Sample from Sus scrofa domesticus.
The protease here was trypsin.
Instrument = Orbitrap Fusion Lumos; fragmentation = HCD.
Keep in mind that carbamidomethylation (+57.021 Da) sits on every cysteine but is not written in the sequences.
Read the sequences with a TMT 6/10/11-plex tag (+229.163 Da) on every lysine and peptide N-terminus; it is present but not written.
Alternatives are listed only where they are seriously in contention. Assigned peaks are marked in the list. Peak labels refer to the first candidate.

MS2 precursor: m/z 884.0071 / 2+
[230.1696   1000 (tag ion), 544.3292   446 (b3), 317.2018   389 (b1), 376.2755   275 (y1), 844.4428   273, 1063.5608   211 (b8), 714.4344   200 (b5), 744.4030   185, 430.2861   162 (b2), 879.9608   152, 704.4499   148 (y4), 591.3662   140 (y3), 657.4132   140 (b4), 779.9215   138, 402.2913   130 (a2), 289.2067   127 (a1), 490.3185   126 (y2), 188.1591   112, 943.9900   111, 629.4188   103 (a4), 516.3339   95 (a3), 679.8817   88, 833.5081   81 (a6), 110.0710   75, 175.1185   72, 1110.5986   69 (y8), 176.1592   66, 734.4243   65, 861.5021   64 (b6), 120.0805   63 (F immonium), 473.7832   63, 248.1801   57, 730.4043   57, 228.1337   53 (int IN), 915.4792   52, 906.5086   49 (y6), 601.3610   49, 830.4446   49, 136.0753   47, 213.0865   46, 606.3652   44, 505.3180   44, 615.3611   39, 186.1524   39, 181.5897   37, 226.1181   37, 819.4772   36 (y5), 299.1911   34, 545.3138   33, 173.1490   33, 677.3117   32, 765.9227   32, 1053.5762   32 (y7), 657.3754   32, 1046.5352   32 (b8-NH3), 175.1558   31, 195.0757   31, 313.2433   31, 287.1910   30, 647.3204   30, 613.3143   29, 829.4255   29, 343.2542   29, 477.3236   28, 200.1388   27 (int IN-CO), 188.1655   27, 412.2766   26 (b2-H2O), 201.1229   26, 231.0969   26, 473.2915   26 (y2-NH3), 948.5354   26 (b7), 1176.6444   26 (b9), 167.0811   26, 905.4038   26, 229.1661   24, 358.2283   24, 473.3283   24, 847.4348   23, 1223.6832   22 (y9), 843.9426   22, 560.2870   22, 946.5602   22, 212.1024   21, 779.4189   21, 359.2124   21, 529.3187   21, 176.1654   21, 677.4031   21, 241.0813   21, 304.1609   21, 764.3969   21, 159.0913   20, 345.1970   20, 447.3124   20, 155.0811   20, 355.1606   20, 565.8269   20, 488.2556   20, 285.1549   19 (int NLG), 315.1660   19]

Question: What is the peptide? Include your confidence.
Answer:
#1 SINLGFSDLTNK (prob. 99%)

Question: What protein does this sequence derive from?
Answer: FACT complex subunit (SUPT16H, A0A4X1UV99), residues 414 to 425.